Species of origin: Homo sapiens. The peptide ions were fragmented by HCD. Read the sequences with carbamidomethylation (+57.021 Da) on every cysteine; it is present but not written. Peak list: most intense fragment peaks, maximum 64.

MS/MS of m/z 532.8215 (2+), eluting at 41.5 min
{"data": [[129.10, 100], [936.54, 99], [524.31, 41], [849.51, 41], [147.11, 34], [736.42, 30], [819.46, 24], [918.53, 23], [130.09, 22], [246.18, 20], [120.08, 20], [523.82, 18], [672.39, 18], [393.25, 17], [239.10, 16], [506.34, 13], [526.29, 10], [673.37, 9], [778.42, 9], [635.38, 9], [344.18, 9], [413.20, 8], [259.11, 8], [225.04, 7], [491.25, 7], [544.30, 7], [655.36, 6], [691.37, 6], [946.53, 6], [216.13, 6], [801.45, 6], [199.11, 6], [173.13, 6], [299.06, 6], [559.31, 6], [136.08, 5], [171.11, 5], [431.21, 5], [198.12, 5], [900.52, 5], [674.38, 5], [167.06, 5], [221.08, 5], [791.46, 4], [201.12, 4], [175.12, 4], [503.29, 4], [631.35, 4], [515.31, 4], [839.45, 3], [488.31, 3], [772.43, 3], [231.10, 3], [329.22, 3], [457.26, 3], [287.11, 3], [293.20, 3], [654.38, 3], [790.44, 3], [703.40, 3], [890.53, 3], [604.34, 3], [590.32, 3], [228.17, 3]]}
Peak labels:
y1+: 147.11
y2+: 246.18
y3+: 393.25
y4+: 506.34
y5+: 635.38
y6+: 736.42
y7+: 849.51
y8+: 936.54
b2+: 216.13
b3+: 329.22
b5+: 559.31
b6+: 672.39
b7+: 819.46
b8+: 918.53
y1-H2O+: 129.10
y1-NH3+: 130.09
y2-H2O+: 228.17
b2-H2O+: 198.12
b2-NH3+: 199.11
b6-H2O+: 654.38
b6-NH3+: 655.36
b7-H2O+: 801.45
b8-H2O+: 900.52
a8+: 890.53
p-H2O++: 523.82
p-NH3++: 524.31
SL-CO internal: 173.13
SL internal: 201.12
TE internal: 231.10
LTE internal: 344.18
SLTE internal: 431.21
LTEL internal: 457.26
TELF internal: 491.25
Imm-F: 120.08
Candidate sequences:
  KSLTELFVK (99%)
Modifications: none; Elemental formula: C50H85N11O14; Theoretical neutral mass: 1063.6277 Da; Mass error: +0.7 ppm; Intensity explained: 79%; Backbone bonds with an ion: 8 of 8; Source protein: CCA tRNA nucleotidyltransferase 1, mitochondrial (TRNT1, Q96Q11); Neutral mass: 1063.628 Da; Order not fixed by the main ion series: none